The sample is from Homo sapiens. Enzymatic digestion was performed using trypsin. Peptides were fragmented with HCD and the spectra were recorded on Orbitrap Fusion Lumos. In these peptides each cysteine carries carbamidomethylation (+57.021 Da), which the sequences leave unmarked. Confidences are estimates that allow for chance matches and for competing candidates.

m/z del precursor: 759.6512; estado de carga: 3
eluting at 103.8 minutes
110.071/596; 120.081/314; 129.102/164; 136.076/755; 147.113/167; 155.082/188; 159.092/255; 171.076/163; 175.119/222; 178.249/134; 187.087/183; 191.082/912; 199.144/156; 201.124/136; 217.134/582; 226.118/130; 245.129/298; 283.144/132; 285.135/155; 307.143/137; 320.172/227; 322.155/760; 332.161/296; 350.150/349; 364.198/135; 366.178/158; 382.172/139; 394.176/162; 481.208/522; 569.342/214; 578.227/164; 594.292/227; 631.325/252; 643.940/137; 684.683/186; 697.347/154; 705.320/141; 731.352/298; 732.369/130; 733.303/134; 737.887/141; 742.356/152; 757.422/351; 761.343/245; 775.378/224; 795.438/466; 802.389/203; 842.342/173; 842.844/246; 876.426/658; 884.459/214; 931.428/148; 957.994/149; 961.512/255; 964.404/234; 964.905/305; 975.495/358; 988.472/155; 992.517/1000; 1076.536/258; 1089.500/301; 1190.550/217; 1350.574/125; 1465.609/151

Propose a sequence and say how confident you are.
1) YWPFSMDCTGTEAHISSCK, probability 0.99

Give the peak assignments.
147.113 y1
307.143 y2
394.176 y3
481.208 y4
594.292 y5
731.352 y6
366.178 y6(2+)
802.389 y7
931.428 y8
1089.500 y10
1190.550 y11
1350.574 y12
1465.609 y13
733.303 y13(2+)
964.404 y17(2+)
350.150 b2
129.102 y1-H2O
322.155 a2
332.161 int(PFS)
578.227 int(PFSMD)
110.071 H immonium
120.081 F immonium
136.076 Y immonium
159.092 W immonium
964.905 y17(2+) iso1

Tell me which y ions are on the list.
y1, y2, y3, y4, y5, y6, y7, y8, y10, y11, y12, y13 and y17.

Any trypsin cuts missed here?
No.